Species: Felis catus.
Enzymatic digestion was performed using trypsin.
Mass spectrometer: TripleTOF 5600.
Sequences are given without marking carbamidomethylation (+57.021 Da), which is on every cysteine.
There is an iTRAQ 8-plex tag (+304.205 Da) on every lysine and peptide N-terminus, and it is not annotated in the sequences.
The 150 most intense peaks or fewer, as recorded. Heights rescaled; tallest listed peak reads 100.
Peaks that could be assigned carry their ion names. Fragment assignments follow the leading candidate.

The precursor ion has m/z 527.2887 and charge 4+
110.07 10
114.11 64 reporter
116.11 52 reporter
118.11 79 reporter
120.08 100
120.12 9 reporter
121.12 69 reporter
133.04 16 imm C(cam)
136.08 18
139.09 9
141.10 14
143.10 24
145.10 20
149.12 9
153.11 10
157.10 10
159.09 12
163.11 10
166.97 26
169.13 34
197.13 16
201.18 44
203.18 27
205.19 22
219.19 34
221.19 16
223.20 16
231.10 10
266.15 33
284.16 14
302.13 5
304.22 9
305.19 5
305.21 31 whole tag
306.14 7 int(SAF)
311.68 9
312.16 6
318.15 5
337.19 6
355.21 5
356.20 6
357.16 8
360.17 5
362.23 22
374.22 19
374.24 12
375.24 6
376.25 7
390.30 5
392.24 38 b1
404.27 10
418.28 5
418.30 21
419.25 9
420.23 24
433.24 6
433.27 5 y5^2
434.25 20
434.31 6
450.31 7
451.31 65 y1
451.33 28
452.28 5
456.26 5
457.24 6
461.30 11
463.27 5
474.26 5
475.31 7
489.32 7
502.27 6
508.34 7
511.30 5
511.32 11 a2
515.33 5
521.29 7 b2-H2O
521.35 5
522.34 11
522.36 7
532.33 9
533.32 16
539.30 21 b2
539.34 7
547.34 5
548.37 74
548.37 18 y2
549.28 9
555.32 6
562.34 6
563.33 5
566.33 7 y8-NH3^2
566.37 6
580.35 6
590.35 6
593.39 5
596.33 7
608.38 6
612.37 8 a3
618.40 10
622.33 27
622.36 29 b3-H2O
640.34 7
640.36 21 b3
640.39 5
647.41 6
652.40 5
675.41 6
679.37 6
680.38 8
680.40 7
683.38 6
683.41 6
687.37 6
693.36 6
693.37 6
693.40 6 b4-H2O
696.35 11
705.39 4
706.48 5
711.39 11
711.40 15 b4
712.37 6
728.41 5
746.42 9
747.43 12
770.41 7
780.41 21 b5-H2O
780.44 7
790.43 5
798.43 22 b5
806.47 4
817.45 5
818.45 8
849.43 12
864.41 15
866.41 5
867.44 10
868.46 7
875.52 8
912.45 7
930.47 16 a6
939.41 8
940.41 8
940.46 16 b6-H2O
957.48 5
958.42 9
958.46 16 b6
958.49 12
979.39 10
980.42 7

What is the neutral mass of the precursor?
2105.126 Da = 4 × (m/z − 1.00728).

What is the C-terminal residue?
Lysine, written K.

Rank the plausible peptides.
1) SFTASCPVSAFVPK (0.99)

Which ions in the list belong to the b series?
b1, b2, b3, b4, b5 and b6.

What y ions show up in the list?
y1, y2 and y5.

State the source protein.
Oxaloacetate tautomerase FAHD1, mitochondrial (FAHD1, A0ABI7WB50), residues 121 to 134.

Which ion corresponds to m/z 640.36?
m/z 640.36 is b3: the first 3 residues (SFT), charge 1+.